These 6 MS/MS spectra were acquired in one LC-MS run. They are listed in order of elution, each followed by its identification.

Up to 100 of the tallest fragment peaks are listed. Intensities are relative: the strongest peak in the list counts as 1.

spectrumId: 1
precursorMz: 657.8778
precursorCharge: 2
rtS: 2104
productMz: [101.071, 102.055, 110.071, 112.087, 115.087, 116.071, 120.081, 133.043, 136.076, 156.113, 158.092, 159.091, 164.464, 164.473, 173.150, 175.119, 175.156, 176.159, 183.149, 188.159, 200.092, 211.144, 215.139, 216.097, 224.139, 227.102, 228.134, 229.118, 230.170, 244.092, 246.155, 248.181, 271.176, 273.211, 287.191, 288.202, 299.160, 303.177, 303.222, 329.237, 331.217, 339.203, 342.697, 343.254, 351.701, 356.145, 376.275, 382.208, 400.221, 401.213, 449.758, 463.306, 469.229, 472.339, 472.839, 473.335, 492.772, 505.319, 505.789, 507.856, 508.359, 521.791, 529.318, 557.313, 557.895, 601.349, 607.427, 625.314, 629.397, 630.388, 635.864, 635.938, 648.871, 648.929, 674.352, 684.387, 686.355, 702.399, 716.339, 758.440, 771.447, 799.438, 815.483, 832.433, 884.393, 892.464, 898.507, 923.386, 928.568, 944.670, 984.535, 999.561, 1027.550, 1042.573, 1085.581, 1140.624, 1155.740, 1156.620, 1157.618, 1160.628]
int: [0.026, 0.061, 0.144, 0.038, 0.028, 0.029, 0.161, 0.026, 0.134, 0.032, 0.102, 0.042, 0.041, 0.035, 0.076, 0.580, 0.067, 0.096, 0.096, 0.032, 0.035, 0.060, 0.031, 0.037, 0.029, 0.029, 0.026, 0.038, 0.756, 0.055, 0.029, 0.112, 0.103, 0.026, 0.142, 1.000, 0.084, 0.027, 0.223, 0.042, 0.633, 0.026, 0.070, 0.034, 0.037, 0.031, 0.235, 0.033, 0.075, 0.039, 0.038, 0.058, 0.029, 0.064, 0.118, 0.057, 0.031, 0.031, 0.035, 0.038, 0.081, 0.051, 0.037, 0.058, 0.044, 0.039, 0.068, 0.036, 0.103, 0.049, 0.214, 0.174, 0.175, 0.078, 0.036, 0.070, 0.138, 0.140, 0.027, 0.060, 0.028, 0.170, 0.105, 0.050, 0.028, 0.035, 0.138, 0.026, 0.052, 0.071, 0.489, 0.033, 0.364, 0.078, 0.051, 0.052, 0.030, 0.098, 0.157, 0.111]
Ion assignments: 102.055 (imm. E) | 112.087 (imm. R-NH3) | 158.092 (y1-NH3) | 175.119 (y1) | 227.102 (PE internal) | 229.118 (VE internal) | 230.170 (cleaved tag) | 271.176 (y2-NH3) | 288.202 (y2) | 303.222 (a1) | 331.217 (b1) | 356.145 (PEE internal) | 400.221 (y3-NH3) | 469.229 (PEEL internal) | 492.772 (y8++) | 529.318 (a3) | 557.313 (b3) | 629.397 (y5) | 648.871 (precursor-H2O++) | 686.355 (b4) | 758.440 (y6) | 771.447 (a5) | 799.438 (b5) | 898.507 (b6) | 984.535 (y8) | 999.561 (a7) | 1027.550 (b7) | 1140.624 (b8)
Sequence: [TMT6plex]-TPEELVEIR
Confidence in the match: very high, 99%
Alternatives: none
Mods: a TMT 6/10/11-plex tag on the N-terminus
Taxon: Oceanidesulfovibrio marinus

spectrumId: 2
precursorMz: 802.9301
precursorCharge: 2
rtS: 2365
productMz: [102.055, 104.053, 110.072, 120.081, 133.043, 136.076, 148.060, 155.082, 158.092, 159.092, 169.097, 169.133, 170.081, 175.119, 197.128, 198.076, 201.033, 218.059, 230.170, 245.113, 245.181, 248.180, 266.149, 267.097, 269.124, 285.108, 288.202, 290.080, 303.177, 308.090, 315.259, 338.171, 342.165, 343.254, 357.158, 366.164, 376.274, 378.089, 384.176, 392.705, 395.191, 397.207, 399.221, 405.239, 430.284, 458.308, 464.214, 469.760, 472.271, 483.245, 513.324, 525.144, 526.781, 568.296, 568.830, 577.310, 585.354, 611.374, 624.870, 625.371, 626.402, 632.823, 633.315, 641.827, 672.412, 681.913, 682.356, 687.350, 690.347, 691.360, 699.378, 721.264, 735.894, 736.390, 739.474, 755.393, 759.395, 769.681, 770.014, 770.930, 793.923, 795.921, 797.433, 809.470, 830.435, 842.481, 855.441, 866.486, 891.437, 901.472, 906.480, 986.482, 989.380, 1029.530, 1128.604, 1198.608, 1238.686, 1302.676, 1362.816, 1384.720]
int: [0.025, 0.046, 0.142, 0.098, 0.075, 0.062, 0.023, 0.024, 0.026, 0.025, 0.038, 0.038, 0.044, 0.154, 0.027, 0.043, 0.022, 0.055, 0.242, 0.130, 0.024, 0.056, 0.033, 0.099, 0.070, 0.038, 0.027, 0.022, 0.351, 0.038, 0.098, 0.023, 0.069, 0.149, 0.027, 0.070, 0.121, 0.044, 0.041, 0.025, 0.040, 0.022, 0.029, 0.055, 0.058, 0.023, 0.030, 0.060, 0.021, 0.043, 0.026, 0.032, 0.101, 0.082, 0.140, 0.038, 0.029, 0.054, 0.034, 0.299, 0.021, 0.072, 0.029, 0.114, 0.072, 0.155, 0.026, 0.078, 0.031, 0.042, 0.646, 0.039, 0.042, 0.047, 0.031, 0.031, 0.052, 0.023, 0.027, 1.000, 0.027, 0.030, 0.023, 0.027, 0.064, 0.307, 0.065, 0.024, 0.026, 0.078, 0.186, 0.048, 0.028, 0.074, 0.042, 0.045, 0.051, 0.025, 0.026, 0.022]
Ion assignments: 104.053 (imm. M) | 158.092 (y1-NH3) | 175.119 (y1) | 230.170 (cleaved tag) | 303.177 (y3) | 315.259 (a1) | 343.254 (b1) | 397.207 (DPAL internal) | 430.284 (b2) | 513.324 (b3-CH4SO) | 626.402 (b4-CH4SO) | 682.356 (y7-NH3) | 699.378 (y7) | 770.930 (precursor-CH4SO++) | 793.923 (precursor-H2O++) | 842.481 (b6-CH4SO) | 906.480 (b6) | 1198.608 (y12-CH4SO) | 1238.686 (b10-CH4SO) | 1302.676 (b10)
Sequence: [TMT6plex]-ISM[Oxidation]LTDPALDAGR
Confidence in the match: high, 90%
Alternatives: none
Mods: a TMT 6/10/11-plex tag on the N-terminus and oxidation on M3
Taxon: Oceanidesulfovibrio marinus

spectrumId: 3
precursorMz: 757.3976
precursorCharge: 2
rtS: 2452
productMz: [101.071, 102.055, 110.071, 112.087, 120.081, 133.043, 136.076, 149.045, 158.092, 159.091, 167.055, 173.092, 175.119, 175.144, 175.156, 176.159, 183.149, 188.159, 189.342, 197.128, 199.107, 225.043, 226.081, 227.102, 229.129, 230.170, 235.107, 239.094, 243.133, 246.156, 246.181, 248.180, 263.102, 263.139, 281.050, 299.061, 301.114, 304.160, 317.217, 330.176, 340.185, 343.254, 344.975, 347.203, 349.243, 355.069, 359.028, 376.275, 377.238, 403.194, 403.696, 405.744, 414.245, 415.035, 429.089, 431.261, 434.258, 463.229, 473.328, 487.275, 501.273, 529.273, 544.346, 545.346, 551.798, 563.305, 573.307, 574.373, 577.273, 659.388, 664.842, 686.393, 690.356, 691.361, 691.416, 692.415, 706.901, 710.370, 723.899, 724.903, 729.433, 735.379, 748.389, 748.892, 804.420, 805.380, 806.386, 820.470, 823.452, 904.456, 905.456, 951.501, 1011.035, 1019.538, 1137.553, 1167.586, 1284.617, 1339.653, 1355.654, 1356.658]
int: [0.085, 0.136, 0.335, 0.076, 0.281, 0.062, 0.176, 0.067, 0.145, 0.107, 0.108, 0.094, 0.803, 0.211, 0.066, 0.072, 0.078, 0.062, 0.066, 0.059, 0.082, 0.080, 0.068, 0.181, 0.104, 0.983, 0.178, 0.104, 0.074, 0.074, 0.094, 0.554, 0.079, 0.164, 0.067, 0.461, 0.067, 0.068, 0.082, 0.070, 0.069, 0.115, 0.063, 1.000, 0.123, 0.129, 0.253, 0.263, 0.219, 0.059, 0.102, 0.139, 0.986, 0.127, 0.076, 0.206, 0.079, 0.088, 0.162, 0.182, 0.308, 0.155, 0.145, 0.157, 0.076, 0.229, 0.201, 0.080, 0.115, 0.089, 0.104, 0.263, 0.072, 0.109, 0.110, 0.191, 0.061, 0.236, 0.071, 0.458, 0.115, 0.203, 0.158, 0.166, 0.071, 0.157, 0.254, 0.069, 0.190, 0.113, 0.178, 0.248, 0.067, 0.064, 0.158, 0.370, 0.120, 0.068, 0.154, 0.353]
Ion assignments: 101.071 (imm. Q) | 102.055 (imm. E) | 112.087 (imm. R-NH3) | 120.081 (imm. F) | 158.092 (y1-NH3) | 175.119 (y1) | 229.129 (y2-NH3) | 230.170 (cleaved tag) | 246.156 (y2) | 330.176 (y3-NH3) | 347.203 (y3) | 349.243 (a1) | 377.238 (b1) | 434.258 (b2) | 563.305 (b3) | 710.370 (b4) | 748.389 (precursor-H2O++) | 748.892 (precursor-H2O++ 13C) | 804.420 (y7) | 823.452 (b5) | 1137.553 (y10) | 1167.586 (b8)
Sequence: [TMT6plex]-FGEFLQTDTAR
Confidence in the match: very high, 99%
Alternatives: none
Mods: a TMT 6/10/11-plex tag on the N-terminus
Taxon: Oceanidesulfovibrio marinus

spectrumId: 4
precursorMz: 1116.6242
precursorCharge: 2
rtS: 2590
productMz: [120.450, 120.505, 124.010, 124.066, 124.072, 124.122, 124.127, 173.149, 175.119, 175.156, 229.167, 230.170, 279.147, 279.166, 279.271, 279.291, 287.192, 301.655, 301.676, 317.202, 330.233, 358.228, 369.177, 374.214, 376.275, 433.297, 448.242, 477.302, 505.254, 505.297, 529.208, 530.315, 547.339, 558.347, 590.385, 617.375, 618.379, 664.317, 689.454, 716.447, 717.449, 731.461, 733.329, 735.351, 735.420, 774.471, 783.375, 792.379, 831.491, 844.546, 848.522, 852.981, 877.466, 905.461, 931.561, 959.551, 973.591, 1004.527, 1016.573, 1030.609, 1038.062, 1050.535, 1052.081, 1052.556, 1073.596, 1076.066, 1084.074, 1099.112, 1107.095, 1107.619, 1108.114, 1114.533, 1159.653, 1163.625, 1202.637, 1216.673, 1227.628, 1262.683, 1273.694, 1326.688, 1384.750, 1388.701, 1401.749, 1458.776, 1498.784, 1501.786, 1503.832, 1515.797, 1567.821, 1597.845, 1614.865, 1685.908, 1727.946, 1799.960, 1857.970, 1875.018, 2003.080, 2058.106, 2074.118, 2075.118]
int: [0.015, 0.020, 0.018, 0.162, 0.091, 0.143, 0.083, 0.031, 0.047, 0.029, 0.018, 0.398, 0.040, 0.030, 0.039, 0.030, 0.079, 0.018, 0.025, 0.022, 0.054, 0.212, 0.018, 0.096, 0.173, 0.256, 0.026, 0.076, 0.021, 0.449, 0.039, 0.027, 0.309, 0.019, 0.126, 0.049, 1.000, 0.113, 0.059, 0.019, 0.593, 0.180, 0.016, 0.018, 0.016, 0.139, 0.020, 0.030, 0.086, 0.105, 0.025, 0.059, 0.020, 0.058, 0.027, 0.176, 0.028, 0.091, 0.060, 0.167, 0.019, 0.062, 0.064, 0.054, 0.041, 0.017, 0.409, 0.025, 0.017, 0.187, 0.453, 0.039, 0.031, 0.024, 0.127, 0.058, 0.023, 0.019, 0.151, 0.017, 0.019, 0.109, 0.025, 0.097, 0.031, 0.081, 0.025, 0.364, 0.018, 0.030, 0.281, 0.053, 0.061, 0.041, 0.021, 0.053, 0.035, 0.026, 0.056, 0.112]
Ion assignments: 230.170 (cleaved tag) | 287.192 (b1) | 330.233 (a2) | 358.228 (b2) | 376.275 (y1) | 433.297 (y2) | 477.302 (a3) | 505.297 (b3) | 530.315 (y3-NH3) | 547.339 (y3) | 590.385 (a4) | 618.379 (b4) | 689.454 (a5) | 717.449 (b5) | 731.461 (y5) | 774.471 (b6) | 831.491 (b7) | 844.546 (y6) | 931.561 (a8) | 959.551 (b8) | 973.591 (y7) | 1016.573 (b9) | 1030.609 (y8) | 1073.596 (b10) | 1107.619 (precursor-H2O++) | 1108.114 (precursor-NH3++) | 1159.653 (y9) | 1202.637 (b11) | 1216.673 (y10) | 1273.694 (y11) | 1388.701 (b13) | 1401.749 (y12) | 1458.776 (y13) | 1501.786 (b14) | 1515.797 (y14) | 1597.845 (b15-NH3) | 1614.865 (b15) | 1685.908 (b16) | 1727.946 (y16) | 1799.960 (b17) | 1875.018 (y17)
Sequence: [TMT6plex]-GAFIVGGQGGEGELLANGK[TMT6plex]
Confidence in the match: very high, 99%
Alternatives: none
Mods: a TMT 6/10/11-plex tag on the N-terminus and a TMT 6/10/11-plex tag on K19

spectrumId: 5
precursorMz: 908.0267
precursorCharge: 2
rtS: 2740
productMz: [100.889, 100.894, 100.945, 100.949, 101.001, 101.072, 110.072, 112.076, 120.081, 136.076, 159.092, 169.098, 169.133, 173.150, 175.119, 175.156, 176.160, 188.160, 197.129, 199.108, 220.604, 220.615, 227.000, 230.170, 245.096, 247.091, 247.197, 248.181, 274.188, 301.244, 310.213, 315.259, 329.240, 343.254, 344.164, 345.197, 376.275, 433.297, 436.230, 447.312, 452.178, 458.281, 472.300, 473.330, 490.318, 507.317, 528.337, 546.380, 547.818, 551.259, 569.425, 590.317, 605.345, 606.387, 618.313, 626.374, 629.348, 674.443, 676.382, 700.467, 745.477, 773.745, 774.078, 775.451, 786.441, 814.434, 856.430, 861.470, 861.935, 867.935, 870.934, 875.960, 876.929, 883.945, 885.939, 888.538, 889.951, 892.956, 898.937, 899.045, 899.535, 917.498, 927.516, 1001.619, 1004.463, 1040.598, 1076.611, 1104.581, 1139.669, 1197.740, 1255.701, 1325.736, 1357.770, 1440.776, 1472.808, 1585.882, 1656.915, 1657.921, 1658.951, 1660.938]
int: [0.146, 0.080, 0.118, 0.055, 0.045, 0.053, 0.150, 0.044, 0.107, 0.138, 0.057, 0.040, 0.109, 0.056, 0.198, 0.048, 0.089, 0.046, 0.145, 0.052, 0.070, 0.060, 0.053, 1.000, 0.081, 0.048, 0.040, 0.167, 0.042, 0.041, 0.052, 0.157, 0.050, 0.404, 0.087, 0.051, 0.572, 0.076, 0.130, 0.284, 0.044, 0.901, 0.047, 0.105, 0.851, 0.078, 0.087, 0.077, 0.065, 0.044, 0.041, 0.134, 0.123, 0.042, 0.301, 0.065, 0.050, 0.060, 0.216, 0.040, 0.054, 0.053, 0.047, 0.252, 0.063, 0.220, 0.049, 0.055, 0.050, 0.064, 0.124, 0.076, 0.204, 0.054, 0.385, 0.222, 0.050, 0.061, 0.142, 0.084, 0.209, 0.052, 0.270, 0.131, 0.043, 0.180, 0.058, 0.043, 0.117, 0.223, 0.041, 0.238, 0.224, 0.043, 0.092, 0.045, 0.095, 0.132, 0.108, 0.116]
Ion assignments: 169.133 (PV-CO internal) | 197.129 (PV internal) | 230.170 (cleaved tag) | 310.213 (PVI internal) | 315.259 (a1) | 343.254 (b1) | 376.275 (y1) | 458.281 (b2) | 490.318 (y2) | 590.317 (a3) | 605.345 (y3) | 618.313 (b3) | 676.382 (y4) | 775.451 (y5) | 786.441 (a5) | 814.434 (b5) | 888.538 (y6) | 927.516 (b6) | 1001.619 (y7) | 1040.598 (b7) | 1139.669 (b8) | 1197.740 (y9) | 1325.736 (b10) | 1357.770 (y10) | 1472.808 (y11)
Sequence: [TMT6plex]-LDC[Carbamidomethyl]PVIIVADNK[TMT6plex]
Confidence in the match: very high, 99%
Alternatives: none
Mods: a TMT 6/10/11-plex tag on the N-terminus, carbamidomethylation on C3 and a TMT 6/10/11-plex tag on K12

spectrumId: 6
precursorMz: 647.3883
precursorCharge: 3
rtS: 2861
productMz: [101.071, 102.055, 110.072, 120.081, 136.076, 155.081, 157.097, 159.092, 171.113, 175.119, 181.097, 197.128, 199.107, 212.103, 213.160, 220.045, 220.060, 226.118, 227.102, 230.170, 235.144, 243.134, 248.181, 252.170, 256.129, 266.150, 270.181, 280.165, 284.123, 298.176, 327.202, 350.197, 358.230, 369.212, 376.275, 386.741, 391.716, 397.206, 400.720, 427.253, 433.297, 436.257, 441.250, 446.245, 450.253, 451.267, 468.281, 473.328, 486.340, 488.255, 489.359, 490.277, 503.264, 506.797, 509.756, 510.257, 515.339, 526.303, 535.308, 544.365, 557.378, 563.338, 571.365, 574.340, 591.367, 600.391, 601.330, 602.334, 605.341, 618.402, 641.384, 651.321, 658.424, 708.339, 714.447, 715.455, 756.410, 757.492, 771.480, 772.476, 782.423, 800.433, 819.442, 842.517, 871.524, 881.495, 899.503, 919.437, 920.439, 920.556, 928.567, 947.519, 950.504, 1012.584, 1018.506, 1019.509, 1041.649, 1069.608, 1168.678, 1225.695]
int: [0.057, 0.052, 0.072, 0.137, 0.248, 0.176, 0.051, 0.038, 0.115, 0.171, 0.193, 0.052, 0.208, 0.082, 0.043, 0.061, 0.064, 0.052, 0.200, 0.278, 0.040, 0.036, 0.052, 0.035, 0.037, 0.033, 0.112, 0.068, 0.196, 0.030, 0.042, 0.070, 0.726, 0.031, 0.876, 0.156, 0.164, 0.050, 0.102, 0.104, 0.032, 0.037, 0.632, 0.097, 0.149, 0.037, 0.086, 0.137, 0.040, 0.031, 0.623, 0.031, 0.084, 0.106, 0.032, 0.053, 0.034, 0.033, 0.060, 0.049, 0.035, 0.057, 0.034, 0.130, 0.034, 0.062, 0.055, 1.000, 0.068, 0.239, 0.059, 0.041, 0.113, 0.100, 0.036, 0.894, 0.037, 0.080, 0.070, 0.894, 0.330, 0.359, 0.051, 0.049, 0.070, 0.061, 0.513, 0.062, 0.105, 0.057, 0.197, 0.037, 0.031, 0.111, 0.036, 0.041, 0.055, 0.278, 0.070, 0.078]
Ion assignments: 102.055 (imm. E) | 155.081 (GP internal) | 157.097 (GV internal) | 171.113 (LG internal) | 181.097 (PT-H2O internal) | 197.128 (VP internal) | 199.107 (PT internal) | 213.160 (VL internal) | 227.102 (PE internal) | 230.170 (cleaved tag) | 243.134 (EL internal) | 270.181 (VLG internal) | 280.165 (VPT-H2O internal) | 284.123 (GPE internal) | 298.176 (VPT internal) | 327.202 (LGVG internal) | 358.230 (y4++) | 376.275 (y1) | 386.741 (y5++) | 397.206 (GPEL internal) | 446.245 (b2) | 468.281 (PTVLG internal) | 489.359 (y2) | 503.264 (b3) | 574.340 (a4) | 600.391 (y3-H2O) | 602.334 (b4) | 618.402 (y3) | 641.384 (precursor-H2O+++) | 715.455 (y4) | 772.476 (y5) | 782.423 (b6-H2O) | 800.433 (b6) | 881.495 (b7-H2O) | 899.503 (b7) | 928.567 (y7) | 1012.584 (b8) | 1041.649 (y8) | 1069.608 (b9) | 1168.678 (b10) | 1225.695 (b11)
Sequence: [TMT6plex]-TDGVPTVLGVGPELK[TMT6plex]
Confidence in the match: very high, 99%
Alternatives: none
Mods: a TMT 6/10/11-plex tag on the N-terminus and a TMT 6/10/11-plex tag on K15
Taxon: Oceanidesulfovibrio marinus

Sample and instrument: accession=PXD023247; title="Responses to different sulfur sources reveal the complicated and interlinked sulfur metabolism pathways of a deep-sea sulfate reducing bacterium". In terms of species, the sample is from Oceanidesulfovibrio marinus. A sulfate-reducing bacterium isolated from deep-sea cold seep sediment was grown in sulfate-reducing medium with different added sulfur sources (sulfate, thiosulfate, sulfite, sulfide) or incubated in situ at a cold seep versus the laboratory, and its proteome was compared by TMT-labelled quantitative proteomics. The runs are high-pH reverse-phase fractions of a pooled TMT-labelled peptide mixture. The sample was digested using trypsin. Peptides were fragmented with HCD and the spectra were recorded on Q Exactive Plus.